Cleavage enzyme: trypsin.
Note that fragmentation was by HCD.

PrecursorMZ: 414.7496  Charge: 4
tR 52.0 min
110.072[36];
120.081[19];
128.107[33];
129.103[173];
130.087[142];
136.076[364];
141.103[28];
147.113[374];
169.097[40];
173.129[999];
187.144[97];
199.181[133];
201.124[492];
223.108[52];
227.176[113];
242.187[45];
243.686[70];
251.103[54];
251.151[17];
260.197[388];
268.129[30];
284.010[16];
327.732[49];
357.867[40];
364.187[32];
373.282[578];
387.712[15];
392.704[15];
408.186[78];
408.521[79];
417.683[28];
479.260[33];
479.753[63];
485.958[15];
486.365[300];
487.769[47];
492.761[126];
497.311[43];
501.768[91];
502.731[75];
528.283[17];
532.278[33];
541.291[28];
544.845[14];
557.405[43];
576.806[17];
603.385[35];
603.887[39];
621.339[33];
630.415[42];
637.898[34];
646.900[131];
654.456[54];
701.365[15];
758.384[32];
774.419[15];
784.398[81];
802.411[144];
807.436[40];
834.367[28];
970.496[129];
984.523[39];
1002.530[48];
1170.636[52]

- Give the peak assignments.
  {"110.072": "immonium H", "129.103": "y1-H2O", "130.087": "y1-NH3", "136.076": "immonium Y", "141.103": "int PA-CO", "147.113": "y1", "169.097": "int PA", "173.129": "a2", "187.144": "y3^2", "199.181": "int IL-CO", "201.124": "b2", "223.108": "int YS-CO", "227.176": "int IL", "242.187": "y2-H2O", "243.686": "y4^2", "251.103": "int YS", "251.151": "int LH", "260.197": "y2", "327.732": "y6^2", "364.187": "b3", "373.282": "y3", "485.958": "y13^3", "486.365": "y4", "492.761": "b9-H2O^2", "497.311": "y9^2", "501.768": "b9^2", "532.278": "b5-H2O", "541.291": "b10-H2O^2", "544.845": "y10-H2O^2", "557.405": "y5", "576.806": "b11-H2O^2", "603.385": "y11^2", "603.887": "y11^2 13C", "637.898": "y12-H2O^2", "646.900": "y12^2", "654.456": "y6", "984.523": "b9-H2O", "1002.530": "b9"}

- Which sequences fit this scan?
  TVYSVLHTTPAILLK [99%]

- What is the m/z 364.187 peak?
  Peak at m/z 364.187, assigned b3: the first 3 residues (TVY), charge 1+.

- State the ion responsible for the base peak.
  The peak at m/z 173.129 is a2: the first 2 residues (TV), charge 1+, minus CO.

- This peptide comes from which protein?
  Polypeptide N-acetylgalactosaminyltransferase 6 (GALNT6, Q8NCL4), residues 196 to 210.